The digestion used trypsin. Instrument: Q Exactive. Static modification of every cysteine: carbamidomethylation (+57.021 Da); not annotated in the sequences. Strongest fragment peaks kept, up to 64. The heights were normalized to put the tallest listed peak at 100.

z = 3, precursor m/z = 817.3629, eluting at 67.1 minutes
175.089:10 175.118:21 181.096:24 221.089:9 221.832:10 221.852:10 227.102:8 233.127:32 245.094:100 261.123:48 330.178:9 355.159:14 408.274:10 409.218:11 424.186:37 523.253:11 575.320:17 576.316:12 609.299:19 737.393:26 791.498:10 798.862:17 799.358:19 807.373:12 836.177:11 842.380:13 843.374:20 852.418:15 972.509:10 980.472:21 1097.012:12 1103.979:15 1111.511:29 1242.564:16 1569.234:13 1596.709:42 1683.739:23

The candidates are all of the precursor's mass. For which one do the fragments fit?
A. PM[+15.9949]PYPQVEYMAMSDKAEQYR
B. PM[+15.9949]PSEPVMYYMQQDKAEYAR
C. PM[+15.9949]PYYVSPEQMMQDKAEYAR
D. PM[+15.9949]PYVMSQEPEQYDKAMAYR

C

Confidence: 98%
Marked peaks: 175.118 y1, 181.096 b2-CH4SO, 227.102 int(PE), 245.094 b2, 261.123 y4-NH3++, 355.159 int(PEQ), 409.218 y3, 424.186 int(PYY), 523.253 int(PYYV), 609.299 y5, 737.393 y6, 798.862 y13++, 799.358 y13++ 13C, 842.380 y14++, 852.418 y7, 980.472 y8, 1111.511 y9, 1242.564 y10, 1596.709 y13, 1683.739 y14